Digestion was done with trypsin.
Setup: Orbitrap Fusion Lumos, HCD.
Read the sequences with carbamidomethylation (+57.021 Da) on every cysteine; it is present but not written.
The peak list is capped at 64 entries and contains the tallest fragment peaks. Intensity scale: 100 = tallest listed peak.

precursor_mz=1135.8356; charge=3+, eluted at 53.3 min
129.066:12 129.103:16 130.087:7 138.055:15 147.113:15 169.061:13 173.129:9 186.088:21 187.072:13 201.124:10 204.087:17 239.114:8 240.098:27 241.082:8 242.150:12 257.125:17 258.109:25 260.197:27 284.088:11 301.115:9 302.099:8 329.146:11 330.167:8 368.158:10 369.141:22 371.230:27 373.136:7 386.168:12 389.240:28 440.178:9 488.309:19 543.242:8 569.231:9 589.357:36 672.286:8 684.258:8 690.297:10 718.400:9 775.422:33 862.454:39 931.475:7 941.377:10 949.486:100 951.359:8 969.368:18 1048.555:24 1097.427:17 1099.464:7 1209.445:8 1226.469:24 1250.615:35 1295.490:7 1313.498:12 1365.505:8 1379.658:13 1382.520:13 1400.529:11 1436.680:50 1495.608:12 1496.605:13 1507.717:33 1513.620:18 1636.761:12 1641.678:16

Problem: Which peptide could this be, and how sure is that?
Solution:
1) GQDNQDSSHQESSLQQEAGEDSVSSGETVELK (very high)

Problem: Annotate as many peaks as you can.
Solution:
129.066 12 internal AG
129.103 16 y1-H2O
130.087 7 y1-NH3
138.055 15 unassigned
147.113 15 y1
169.061 13 b2-NH3
173.129 9 internal SL-CO
186.088 21 b2
187.072 13 internal GE
201.124 10 internal SL
204.087 17 unassigned
239.114 8 unassigned
240.098 27 internal QE-H2O
241.082 8 unassigned
242.150 12 internal LQ
257.125 17 internal QQ
258.109 25 internal QE
260.197 27 y2
284.088 11 b3-NH3
301.115 9 b3
302.099 8 internal GED
329.146 11 internal QEA
330.167 8 internal ETV
368.158 10 internal QQE-H2O
369.141 22 unassigned
371.230 27 y3-H2O
373.136 7 internal AGED
386.168 12 internal QQE
389.240 28 y3
440.178 9 unassigned
488.309 19 y4
543.242 8 unassigned
569.231 9 unassigned
589.357 36 y5
672.286 8 unassigned
684.258 8 unassigned
690.297 10 unassigned
718.400 9 y6
775.422 33 y7
862.454 39 y8
931.475 7 y9-H2O
941.377 10 b17-NH3++
949.486 100 y9
951.359 8 b9-H2O
969.368 18 b9
1048.555 24 y10
1097.427 17 b10
1099.464 7 unassigned
1209.445 8 b11-NH3
1226.469 24 b11
1250.615 35 y12
1295.490 7 b12-H2O
1313.498 12 b12
1365.505 8 unassigned
1379.658 13 y13
1382.520 13 b13-H2O
1400.529 11 b13
1436.680 50 y14
1495.608 12 b14-H2O
1496.605 13 b14-NH3
1507.717 33 y15
1513.620 18 b14
1636.761 12 y16
1641.678 16 b15

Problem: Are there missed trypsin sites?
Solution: Zero.